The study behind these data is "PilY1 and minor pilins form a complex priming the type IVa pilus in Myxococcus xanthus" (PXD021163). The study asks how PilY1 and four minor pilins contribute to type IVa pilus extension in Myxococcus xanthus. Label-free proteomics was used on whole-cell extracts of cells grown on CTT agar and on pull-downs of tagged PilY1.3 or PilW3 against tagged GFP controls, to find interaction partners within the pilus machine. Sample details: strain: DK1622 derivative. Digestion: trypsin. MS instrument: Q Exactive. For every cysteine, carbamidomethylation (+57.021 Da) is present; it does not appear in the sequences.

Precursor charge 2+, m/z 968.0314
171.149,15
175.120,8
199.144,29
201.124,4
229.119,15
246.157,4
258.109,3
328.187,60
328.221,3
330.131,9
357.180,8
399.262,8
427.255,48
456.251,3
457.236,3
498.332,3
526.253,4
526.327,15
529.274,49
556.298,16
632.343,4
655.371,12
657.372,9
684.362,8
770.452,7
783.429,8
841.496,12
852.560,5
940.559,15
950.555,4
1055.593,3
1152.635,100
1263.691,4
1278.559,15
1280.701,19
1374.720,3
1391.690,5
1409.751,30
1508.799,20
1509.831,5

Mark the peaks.
a2 at 171.149 | y1 at 175.120 | b2 at 199.144 | internal VE-CO at 201.124 | internal VE at 229.119 | y2 at 246.157 | internal EQ at 258.109 | b3 at 328.187 | internal VEQ at 357.180 | a4 at 399.262 | b4 at 427.255 | internal VVEQ at 456.251 | a5 at 498.332 | b5 at 526.327 | y5 at 529.274 | y12-NH3 2+ at 632.343 | b6 at 655.371 | y6 at 657.372 | y7 at 770.452 | b7 at 783.429 | y8 at 841.496 | y9 at 940.559 | y10 at 1055.593 | y11 at 1152.635 | y12-NH3 at 1263.691 | y12 at 1280.701 | y13 at 1409.751 | y14 at 1508.799

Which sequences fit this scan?
* VVEVVEQPDVALKPGEAR, 99%

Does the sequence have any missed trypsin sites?
No missed cleavages.